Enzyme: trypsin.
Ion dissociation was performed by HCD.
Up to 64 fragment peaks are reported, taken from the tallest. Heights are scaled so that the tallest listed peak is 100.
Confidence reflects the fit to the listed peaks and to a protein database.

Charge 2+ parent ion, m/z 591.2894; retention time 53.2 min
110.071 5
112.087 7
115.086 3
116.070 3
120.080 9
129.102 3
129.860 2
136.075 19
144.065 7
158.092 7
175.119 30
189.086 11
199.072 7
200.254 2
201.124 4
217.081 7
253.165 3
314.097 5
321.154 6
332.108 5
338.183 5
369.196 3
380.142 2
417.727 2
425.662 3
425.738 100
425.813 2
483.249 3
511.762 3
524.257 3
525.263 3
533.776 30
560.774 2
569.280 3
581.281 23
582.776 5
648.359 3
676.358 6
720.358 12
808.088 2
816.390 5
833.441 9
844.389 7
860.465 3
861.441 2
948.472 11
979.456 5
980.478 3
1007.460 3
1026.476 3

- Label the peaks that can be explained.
  112.087 imm R-NH3, 136.075 imm Y, 158.092 y1-NH3, 175.119 y1, 189.086 a2, 199.072 b2-H2O, 217.081 b2, 314.097 b3-H2O, 321.154 y2-NH3, 332.108 b3, 338.183 y2, 369.196 y5^2+, 425.738 y6^2+, 483.249 y7^2+, 524.257 y3, 525.263 y8-NH3^2+, 533.776 y8^2+, 581.281 y4, 582.776 precursor-NH3^2+, 720.358 y5-NH3, 833.441 y6-NH3, 844.389 b7, 948.472 y7-NH3, 979.456 a8, 1007.460 b8

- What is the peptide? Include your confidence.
  DTDLRGWYR
Probability correct: 0.99

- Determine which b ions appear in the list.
  b2, b3, b7 and b8.

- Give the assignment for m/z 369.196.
  m/z 369.196: y5^2+, the last 5 residues (RGWYR), charge 2+.

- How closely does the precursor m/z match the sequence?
  Expected m/z 591.2885; deviation +1.5 ppm.